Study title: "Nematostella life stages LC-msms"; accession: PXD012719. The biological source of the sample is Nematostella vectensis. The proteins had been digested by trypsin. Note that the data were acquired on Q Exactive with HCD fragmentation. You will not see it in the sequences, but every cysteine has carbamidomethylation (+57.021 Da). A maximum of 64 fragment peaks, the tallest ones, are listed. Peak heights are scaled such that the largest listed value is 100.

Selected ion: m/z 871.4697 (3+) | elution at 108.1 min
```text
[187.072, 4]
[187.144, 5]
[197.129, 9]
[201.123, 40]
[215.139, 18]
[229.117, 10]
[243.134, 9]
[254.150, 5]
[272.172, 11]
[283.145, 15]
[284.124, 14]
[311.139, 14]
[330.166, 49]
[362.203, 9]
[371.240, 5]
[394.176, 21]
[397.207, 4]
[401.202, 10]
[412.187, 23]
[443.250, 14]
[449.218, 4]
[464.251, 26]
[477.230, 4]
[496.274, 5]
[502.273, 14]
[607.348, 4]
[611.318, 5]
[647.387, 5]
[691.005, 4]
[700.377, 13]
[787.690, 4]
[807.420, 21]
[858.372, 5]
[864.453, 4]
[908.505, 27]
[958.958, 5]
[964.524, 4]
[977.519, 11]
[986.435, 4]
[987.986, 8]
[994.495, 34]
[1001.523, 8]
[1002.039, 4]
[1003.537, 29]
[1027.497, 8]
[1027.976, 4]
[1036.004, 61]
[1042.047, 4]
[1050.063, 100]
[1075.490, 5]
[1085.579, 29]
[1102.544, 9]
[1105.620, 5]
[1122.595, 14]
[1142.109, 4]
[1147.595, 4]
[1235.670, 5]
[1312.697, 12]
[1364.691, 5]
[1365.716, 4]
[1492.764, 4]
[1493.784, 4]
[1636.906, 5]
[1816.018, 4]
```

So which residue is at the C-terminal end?
It is lysine (K).

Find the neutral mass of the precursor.
2611.387 Da, obtained as 3 × (m/z − 1.00728).

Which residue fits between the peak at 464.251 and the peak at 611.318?
Here the gap is 147.067, a match for phenylalanine (F) with its residue mass of 147.068.

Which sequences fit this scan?
TVEIAPGEPLLQEIKPTGQFPGYK
Confidence: 0.99
Could also be: nothing close

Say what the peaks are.
187.072 is internal GE; 201.123 is b2; 215.139 is internal EI-CO; 229.117 is internal VE; 243.134 is internal EI; 284.124 is internal PGE; 330.166 is b3; 397.207 is internal GEPL; 443.250 is b4; 464.251 is y4; 496.274 is b5-H2O; 607.348 is internal PGEPLL; 611.318 is y5; 908.505 is y16^2; 994.495 is y9; 1050.063 is y19^2; 1085.579 is y20^2; 1122.595 is y10; 1235.670 is y11; 1492.764 is y13; 1816.018 is y16